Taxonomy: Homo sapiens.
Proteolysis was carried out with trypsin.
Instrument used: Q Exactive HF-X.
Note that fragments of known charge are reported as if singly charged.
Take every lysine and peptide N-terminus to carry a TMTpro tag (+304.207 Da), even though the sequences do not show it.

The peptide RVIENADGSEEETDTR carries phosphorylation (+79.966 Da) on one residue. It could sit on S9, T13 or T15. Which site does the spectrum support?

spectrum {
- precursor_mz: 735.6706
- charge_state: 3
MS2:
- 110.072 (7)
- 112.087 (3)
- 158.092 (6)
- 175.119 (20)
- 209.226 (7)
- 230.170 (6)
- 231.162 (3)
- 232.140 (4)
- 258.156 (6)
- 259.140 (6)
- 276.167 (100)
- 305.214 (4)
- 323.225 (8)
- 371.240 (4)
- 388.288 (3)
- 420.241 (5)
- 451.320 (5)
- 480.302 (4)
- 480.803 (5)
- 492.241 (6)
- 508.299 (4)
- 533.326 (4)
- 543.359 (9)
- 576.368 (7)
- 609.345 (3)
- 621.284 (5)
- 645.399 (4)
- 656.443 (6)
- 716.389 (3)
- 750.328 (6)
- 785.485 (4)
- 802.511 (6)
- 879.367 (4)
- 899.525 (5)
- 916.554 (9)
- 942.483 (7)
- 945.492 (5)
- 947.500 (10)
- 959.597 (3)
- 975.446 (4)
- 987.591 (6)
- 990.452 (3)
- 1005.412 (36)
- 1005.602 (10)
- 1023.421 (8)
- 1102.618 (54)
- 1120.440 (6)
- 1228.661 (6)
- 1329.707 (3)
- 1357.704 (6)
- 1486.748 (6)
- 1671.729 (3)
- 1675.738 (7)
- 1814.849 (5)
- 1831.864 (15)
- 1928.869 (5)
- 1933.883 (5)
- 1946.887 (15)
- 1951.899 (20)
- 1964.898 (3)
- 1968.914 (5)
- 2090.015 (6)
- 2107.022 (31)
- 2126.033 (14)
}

y4 at 492.241, y5 at 621.284 and y6 at 750.328 can be matched with the modification on S9, but not with it on T13. With the modification on S9 there is a fit to y2 at 276.167, y4 at 492.241 and y6 at 750.328; with it on T15 there is not. S9 is the site: RVIENADGS[+79.9663]EEETDTR.

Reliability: high
Ions assigned:
Imm-R-NH3: 112.087
y1-NH3: 158.092
y1: 175.119
b1²⁺: 231.162
y2-H2O: 258.156
y2-NH3: 259.140
y2: 276.167
intact tag: 305.214
y4: 492.241
b2-NH3: 543.359
y5: 621.284
b3-NH3: 656.443
y6: 750.328
b4-NH3: 785.485
b4: 802.511
y7: 879.367
b5-NH3: 899.525
b5: 916.554
a6: 959.597
b6: 987.591
y9-H3PO4: 1005.412
b7: 1102.618
y10-H3PO4: 1120.440
b9-H3PO4: 1228.661
b10-H3PO4: 1357.704
b11-H3PO4: 1486.748
b14-H3PO4: 1831.864